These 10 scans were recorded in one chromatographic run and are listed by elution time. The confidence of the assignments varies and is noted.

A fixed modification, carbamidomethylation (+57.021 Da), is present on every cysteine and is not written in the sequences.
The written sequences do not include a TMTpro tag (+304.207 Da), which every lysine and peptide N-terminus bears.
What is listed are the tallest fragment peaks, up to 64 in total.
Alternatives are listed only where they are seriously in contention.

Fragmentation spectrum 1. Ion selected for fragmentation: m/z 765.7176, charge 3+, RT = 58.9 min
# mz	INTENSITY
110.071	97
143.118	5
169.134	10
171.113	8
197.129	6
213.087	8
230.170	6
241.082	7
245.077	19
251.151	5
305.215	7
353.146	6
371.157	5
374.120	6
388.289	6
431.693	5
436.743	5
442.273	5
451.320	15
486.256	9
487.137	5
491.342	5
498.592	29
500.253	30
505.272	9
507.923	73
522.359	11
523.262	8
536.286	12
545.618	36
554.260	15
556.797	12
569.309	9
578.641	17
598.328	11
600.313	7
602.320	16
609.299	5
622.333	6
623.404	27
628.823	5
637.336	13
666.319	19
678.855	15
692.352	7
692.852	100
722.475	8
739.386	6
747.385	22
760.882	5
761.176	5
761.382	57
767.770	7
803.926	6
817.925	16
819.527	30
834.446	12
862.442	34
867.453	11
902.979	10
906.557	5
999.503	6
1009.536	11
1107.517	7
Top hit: CGSGPVHISGQHLVAVEED, probability 0.99
Theoretical neutral mass: 2294.1286 Da
Intensity explained: 49%
Observed mass: 2294.131 Da
Annotated peaks: 110.071 (immonium H); 143.118 (int(VA-CO)); 169.134 (int(PV-CO)); 171.113 (int(VA)); 197.129 (int(PV)); 245.077 (y2-H2O); 251.151 (int(HI)); 305.215 (whole tag); 374.120 (y3-H2O); 500.253 (b7(2+)); 556.797 (b8(2+)); 600.313 (b9(2+)); 609.299 (b3); 628.823 (b10(2+)); 666.319 (b4); 692.852 (b11(2+)); 761.382 (b12(2+)); 817.925 (b13(2+)); 834.446 (a6); 862.442 (b6); 867.453 (b14(2+)); 902.979 (b15(2+)); 999.503 (b7)

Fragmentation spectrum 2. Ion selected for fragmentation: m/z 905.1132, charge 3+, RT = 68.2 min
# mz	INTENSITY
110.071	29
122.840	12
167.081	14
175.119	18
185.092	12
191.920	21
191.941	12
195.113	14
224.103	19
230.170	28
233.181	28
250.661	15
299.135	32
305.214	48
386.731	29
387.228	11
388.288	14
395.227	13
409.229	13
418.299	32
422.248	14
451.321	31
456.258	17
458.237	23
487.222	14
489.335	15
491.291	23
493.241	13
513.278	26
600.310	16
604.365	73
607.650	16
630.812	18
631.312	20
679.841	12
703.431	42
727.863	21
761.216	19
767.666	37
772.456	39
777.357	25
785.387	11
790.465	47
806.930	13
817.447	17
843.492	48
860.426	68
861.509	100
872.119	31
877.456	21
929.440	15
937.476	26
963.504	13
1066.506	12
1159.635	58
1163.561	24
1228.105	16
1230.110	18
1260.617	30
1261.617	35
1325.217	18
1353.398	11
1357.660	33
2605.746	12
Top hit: LADVSAPSGGPPPPHS[Phospho]PYSGPPSR isolated at M+2, probability 0.99
Theoretical neutral mass: 2710.3077 Da
Intensity explained: 62%
Observed mass: 2712.318 Da (M+2 peak)
Annotated peaks: 110.071 (immonium H); 167.081 (int(PS-H2O)); 175.119 (y1); 185.092 (int(PS)); 195.113 (int(PP)); 299.135 (int(PSGG)); 305.214 (whole tag); 418.299 (b1); 456.258 (y4); 489.335 (b2); 493.241 (int(PSGGPP)); 513.278 (y5); 600.310 (y6); 604.365 (b3); 630.812 (y12-H3PO4(2+)); 631.312 (y12-H3PO4(2+) isotope); 703.431 (b4); 727.863 (y14-H3PO4(2+)); 772.456 (b5-H2O); 790.465 (b5); 843.492 (b6-H2O); 860.426 (y8); 861.509 (b6); 877.456 (b16-H3PO4(2+)); 929.440 (y9-H3PO4); 1066.506 (y10-H3PO4); 1159.635 (b10); 1163.561 (y11-H3PO4); 1260.617 (y12-H3PO4); 1261.617 (y12-H3PO4 isotope); 1357.660 (y13-H3PO4)

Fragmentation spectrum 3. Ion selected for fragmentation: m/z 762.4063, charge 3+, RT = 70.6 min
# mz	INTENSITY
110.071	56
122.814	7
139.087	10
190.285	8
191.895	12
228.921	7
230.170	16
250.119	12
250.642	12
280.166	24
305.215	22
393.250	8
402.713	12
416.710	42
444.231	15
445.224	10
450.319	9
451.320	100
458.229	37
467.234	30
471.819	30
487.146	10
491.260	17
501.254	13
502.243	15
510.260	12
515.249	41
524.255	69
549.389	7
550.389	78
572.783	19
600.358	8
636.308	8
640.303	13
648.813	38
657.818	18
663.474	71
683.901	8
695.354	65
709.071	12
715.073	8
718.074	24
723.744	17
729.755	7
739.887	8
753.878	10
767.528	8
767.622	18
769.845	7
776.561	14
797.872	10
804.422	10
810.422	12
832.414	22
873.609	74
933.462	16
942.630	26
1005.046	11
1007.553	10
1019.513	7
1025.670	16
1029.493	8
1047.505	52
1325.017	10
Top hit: TSSDHTNPTS[Phospho]PLLVK, probability 0.99
Theoretical neutral mass: 2284.1961 Da
Intensity explained: 65%
Observed mass: 2284.197 Da
Annotated peaks: 110.071 (immonium H); 305.215 (whole tag); 416.710 (b5(2+)); 451.320 (y1); 458.229 (b6-H2O(2+)); 467.234 (b6(2+)); 471.819 (y6-H3PO4(2+)); 515.249 (b7-H2O(2+)); 524.255 (b7(2+)); 550.389 (y2); 572.783 (b8(2+)); 657.818 (b10-H3PO4(2+)); 663.474 (y3); 695.354 (b4); 729.755 (precursor-H3PO4(3+)); 776.561 (y4); 804.422 (a5); 832.414 (b5); 873.609 (y5); 933.462 (b6); 942.630 (y6-H3PO4); 1019.513 (a7); 1029.493 (b7-H2O); 1047.505 (b7)

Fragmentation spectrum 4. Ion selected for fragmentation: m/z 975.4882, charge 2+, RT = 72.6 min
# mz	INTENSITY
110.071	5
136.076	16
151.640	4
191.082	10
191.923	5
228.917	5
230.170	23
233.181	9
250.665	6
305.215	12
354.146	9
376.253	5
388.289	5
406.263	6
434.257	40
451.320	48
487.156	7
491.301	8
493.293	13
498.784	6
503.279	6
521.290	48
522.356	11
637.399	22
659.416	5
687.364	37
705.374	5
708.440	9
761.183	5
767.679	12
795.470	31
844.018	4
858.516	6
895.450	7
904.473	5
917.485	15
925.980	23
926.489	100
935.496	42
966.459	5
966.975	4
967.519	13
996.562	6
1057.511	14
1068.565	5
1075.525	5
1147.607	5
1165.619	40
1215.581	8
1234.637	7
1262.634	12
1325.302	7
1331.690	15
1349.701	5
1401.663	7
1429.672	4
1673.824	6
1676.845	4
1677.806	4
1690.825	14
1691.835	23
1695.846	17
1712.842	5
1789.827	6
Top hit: ESPSPT[Phospho]GN[Deamidated]SAWK, probability 0.90
Theoretical neutral mass: 1948.9429 Da
Intensity explained: 52%
Observed mass: 1948.962 Da
Annotated peaks: 305.215 (whole tag); 406.263 (a1); 434.257 (b1); 451.320 (y1); 493.293 (a2); 503.279 (b2-H2O); 521.290 (b2); 637.399 (y2); 687.364 (b4-H2O); 705.374 (b4); 708.440 (y3); 795.470 (y4); 926.489 (precursor-H3PO4(2+)); 966.975 (precursor-NH3(2+)); 967.519 (y6); 1057.511 (b8-H3PO4); 1147.607 (y8-H3PO4); 1215.581 (b10-H3PO4); 1234.637 (y9-H3PO4); 1331.690 (y10-H3PO4); 1401.663 (b11-H3PO4); 1429.672 (y10)

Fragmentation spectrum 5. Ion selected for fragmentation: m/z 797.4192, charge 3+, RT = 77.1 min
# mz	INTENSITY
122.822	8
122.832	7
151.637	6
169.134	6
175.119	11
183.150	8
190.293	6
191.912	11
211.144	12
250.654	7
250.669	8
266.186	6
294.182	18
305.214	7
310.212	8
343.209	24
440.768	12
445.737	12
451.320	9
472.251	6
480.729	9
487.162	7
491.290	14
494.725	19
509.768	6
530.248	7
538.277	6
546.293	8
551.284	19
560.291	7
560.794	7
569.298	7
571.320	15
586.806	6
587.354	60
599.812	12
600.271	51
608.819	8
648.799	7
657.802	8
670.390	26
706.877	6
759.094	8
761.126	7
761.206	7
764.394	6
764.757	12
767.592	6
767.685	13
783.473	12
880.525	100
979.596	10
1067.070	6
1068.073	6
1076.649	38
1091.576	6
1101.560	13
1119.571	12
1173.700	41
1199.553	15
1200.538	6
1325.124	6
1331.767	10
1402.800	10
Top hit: RSSS[Phospho]GEAGTPPVPIVVEPAR, probability 0.40 / RSS[Phospho]SGEAGTPPVPIVVEPAR, probability 0.30 / RS[Phospho]SSGEAGTPPVPIVVEPAR, probability 0.25
Observed mass: 2389.236 Da
Annotated peaks for the first candidate: 175.119 (y1); 183.150 (int(PI-CO)); 211.144 (int(PI)); 294.182 (int(PPV)); 305.214 (whole tag); 310.212 (int(VPI)); 343.209 (y3); 440.768 (y8(2+)); 445.737 (b6-H3PO4(2+)); 472.251 (y4); 494.725 (b6(2+)); 509.768 (b8-H3PO4(2+)); 530.248 (b7(2+)); 560.291 (b9-H3PO4(2+)); 560.794 (b9-H3PO4(2+) isotope); 571.320 (y5); 587.354 (y11(2+)); 600.271 (b9-H2O(2+)); 608.819 (b10-H3PO4(2+)); 648.799 (b10-H2O(2+)); 657.802 (b10(2+)); 670.390 (y6); 706.877 (b12-H3PO4(2+)); 764.757 (precursor-H3PO4(3+)); 783.473 (y7); 880.525 (y8); 979.596 (y9); 1076.649 (y10); 1119.571 (b9-H3PO4); 1173.700 (y11); 1331.767 (y13); 1402.800 (y14)

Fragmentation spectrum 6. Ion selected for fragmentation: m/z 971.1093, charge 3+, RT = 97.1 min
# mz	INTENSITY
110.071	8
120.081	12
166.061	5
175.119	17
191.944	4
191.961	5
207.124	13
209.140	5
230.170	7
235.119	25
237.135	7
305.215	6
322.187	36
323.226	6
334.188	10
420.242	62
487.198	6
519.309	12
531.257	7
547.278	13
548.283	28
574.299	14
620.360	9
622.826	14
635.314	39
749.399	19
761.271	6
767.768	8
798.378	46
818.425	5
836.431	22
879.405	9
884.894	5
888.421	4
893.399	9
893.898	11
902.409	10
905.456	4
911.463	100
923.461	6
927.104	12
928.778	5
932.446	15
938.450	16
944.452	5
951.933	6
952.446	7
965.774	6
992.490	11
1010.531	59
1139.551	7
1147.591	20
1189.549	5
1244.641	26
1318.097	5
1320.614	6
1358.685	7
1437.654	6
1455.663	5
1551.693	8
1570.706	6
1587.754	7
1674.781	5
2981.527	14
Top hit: N[Deamidated]VT[Phospho]ESSSFSGGDNPHVLYSPEFR, probability 0.90
Theoretical neutral mass: 2910.3034 Da
Intensity explained: 71%
Observed mass: 2910.306 Da
Annotated peaks: 110.071 (immonium H); 120.081 (immonium F); 175.119 (y1); 207.124 (int(PH-CO)); 209.140 (int(HV-CO)); 235.119 (int(PH)); 237.135 (int(HV)); 305.215 (whole tag); 322.187 (y2); 334.188 (int(PHV)); 420.242 (b1); 519.309 (b2); 531.257 (y4-NH3); 548.283 (y4); 574.299 (y9(2+)); 622.826 (y10(2+)); 635.314 (y5); 798.378 (y6); 818.425 (b5-H3PO4); 902.409 (b15-H3PO4(2+)); 905.456 (b6-H3PO4); 911.463 (y7); 938.450 (precursor-H3PO4(3+)); 992.490 (b7-H3PO4); 1010.531 (y8); 1139.551 (b8-H3PO4); 1147.591 (y9); 1244.641 (y10); 1358.685 (y11); 1455.663 (b12-H3PO4); 1587.754 (y14); 1674.781 (y15)

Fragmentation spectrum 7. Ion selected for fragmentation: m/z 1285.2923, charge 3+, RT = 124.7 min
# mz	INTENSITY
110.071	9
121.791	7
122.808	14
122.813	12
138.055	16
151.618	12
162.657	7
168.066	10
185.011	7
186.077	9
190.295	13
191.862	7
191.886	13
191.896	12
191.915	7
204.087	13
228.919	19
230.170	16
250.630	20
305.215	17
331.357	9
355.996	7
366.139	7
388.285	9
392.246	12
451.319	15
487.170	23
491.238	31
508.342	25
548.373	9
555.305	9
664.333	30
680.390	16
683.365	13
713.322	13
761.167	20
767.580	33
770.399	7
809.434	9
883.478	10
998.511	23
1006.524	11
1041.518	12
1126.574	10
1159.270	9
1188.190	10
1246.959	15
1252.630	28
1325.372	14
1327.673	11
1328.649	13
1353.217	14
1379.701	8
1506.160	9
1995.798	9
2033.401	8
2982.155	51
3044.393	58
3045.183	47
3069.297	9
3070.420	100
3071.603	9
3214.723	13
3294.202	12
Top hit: SYQSLDQLSAEVSLSQASLDPSHS[Phospho]QEGDGK isolated at M+2, probability 0.80 / SYQSLDQLSAEVSLSQASLDPS[Phospho]HSQEGDGK isolated at M+2, probability 0.10
Observed mass: 3852.855 Da (M+2 peak)
Annotated peaks for the first candidate: 110.071 (immonium H); 305.215 (whole tag); 392.246 (b1); 451.319 (y1); 508.342 (y2); 555.305 (b2); 664.333 (y10-H3PO4(2+)); 680.390 (y4); 683.365 (b3); 713.322 (y10(2+)); 770.399 (b4); 809.434 (y5); 883.478 (b5); 998.511 (b6); 1006.524 (y7-H3PO4); 1126.574 (b7); 1327.673 (y10-H3PO4); 1379.701 (b10-H2O)

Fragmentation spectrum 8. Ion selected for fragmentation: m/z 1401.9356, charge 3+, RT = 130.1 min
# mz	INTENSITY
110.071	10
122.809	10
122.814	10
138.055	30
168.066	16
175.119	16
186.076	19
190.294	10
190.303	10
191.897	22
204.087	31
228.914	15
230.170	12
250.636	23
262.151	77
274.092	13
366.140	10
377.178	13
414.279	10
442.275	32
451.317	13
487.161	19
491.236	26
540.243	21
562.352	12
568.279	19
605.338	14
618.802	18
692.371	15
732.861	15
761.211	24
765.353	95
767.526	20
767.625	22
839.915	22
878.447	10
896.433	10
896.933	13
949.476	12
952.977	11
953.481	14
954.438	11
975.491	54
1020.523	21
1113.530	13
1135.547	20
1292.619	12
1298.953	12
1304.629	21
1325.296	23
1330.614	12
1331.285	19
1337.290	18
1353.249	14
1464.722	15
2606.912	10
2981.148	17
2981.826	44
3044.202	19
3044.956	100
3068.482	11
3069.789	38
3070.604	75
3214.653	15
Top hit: HYSWAADTLDNVNLVSS[Phospho]PVHS[Phospho]GCSS[Phospho]PLPQYDSR, probability 0.35 / HYSWAADTLDNVNLVS[Phospho]S[Phospho]PVHSGCSS[Phospho]PLPQYDSR, probability 0.15 / HYSWAADTLDNVNLVS[Phospho]SPVHS[Phospho]GCSS[Phospho]PLPQYDSR, probability 0.15 / HYSWAADTLDNVNLVSSPVHS[Phospho]GCS[Phospho]S[Phospho]PLPQYDSR, probability 0.10
Observed mass: 4202.785 Da
Annotated peaks for the first candidate: 110.071 (immonium H); 175.119 (y1); 262.151 (y2); 377.178 (y3); 414.279 (a1); 442.275 (b1); 540.243 (y4); 568.279 (b7(2+)); 605.338 (b2); 618.802 (b8(2+)); 692.371 (b3); 732.861 (b10(2+)); 765.353 (y6); 878.447 (b4); 896.433 (b13(2+)); 896.933 (b13(2+) isotope); 952.977 (b14(2+)); 953.481 (b14(2+) isotope); 975.491 (y8); 1020.523 (b6); 1135.547 (b7); 1464.722 (b10)

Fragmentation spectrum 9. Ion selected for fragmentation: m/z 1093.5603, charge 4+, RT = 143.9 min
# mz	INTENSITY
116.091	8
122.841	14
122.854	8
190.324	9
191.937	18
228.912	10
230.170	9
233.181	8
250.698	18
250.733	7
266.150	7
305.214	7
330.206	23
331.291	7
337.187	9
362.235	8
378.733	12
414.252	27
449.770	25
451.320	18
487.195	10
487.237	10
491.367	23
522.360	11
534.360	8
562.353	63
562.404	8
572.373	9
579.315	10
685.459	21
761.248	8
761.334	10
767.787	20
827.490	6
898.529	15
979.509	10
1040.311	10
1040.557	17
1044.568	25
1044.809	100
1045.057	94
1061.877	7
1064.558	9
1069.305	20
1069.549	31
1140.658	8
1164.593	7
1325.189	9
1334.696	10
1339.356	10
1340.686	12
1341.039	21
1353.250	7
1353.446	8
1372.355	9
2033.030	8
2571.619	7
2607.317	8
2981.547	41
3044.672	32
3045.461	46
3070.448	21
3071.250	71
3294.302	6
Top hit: GSLPPAALEPQTTVIHNPVDGIKESSDSTNTTIEDE, probability 0.60
Observed mass: 4370.212 Da
Annotated peaks: 305.214 (whole tag); 362.235 (b1); 534.360 (a3); 562.353 (b3); 827.490 (b6); 898.529 (b7); 1140.658 (b9)

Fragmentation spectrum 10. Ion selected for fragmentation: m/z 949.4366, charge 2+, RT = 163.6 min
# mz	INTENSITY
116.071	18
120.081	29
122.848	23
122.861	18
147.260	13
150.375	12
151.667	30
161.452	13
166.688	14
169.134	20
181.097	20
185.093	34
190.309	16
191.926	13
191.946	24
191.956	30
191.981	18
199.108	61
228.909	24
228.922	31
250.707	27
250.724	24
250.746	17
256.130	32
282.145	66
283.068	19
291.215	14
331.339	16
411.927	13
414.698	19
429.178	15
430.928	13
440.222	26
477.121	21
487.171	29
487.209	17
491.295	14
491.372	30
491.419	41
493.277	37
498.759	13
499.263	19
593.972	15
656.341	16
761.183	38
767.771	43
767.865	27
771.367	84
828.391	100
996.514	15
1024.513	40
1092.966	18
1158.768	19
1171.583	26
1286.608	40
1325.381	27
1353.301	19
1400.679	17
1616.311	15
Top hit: GMYDGPVFDLTTT[Phospho]P, probability 0.75 / GMYDGPVFDLT[Phospho]TTP, probability 0.20 / GMYDGPVFDLTT[Phospho]TP, probability 0.05
Observed mass: 1896.859 Da
Annotated peaks for the first candidate: 116.071 (y1); 120.081 (immonium F); 199.108 (y2-H3PO4); 493.277 (b2); 656.341 (b3); 771.367 (b4); 828.391 (b5); 996.514 (a7); 1024.513 (b7); 1171.583 (b8); 1286.608 (b9)

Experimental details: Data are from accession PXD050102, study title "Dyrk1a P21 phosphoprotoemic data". Species sampled: Mus musculus. The sample: material: whole brain; time: postnatal day 21; extract: phosphopeptide immunoaffinity enrichment. Enzyme: trypsin. For these measurements the instrument was Orbitrap Fusion and fragmentation was done by HCD.